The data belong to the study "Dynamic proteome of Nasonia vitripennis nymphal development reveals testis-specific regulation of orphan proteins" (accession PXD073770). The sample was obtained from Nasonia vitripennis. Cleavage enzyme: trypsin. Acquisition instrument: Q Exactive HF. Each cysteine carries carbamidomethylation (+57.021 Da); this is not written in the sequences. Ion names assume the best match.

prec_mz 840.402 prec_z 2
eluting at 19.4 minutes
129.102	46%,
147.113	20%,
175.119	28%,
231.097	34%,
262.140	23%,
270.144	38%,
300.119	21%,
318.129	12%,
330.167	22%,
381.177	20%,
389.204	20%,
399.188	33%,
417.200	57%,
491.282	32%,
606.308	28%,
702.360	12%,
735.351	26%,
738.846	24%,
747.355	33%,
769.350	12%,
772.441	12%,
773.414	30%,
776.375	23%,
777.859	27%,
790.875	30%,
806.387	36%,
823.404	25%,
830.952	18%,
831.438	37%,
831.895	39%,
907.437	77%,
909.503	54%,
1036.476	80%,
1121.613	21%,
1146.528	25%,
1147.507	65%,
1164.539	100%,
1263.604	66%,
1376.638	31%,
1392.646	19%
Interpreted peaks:
147.113: y1
262.140: y2
491.282: y4
606.308: y5
735.351: y6
806.387: y7
907.437: y8
1036.476: y9
1164.539: y10
1263.604: y11
1392.646: y12
747.355: y13 2+
790.875: y14 2+
417.200: b4
129.102: y1-H2O
1146.528: y10-H2O
1147.507: y10-NH3
738.846: y13-NH3 2+
270.144: b3-H2O
399.188: b4-H2O
389.204: a4
831.895: precursor-NH3 2+
231.097: internal-TE
300.119: internal-STE-H2O
318.129: internal-STE
330.167: internal-TEV
Matches:
  VSTEVQETAEDTKDK (confidence 99%)
Mods: none | Intensity explained: 74% | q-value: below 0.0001